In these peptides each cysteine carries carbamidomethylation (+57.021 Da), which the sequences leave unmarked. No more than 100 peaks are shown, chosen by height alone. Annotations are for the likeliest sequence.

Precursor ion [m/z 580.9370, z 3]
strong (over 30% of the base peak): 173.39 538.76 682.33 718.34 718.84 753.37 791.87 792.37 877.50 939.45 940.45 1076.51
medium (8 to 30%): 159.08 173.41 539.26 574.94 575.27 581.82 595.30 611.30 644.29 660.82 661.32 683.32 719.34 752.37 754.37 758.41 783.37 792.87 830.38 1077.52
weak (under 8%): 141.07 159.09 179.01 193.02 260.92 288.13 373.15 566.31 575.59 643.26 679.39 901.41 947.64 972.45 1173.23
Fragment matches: -
Ranked matches: unknown
Precursor neutral mass: 1739.789 Da

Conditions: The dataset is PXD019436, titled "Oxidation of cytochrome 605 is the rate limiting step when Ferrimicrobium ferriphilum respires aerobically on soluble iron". Species of origin: Ferrimicrobium acidiphilum DSM 19497. Experimental condition: run type: fraction series; strain: DSM 19497; material: cells; fraction: basic reverse phase fraction 06. Proteolysis was carried out with trypsin. Instrument: Orbitrap Fusion (fragmentation by HCD).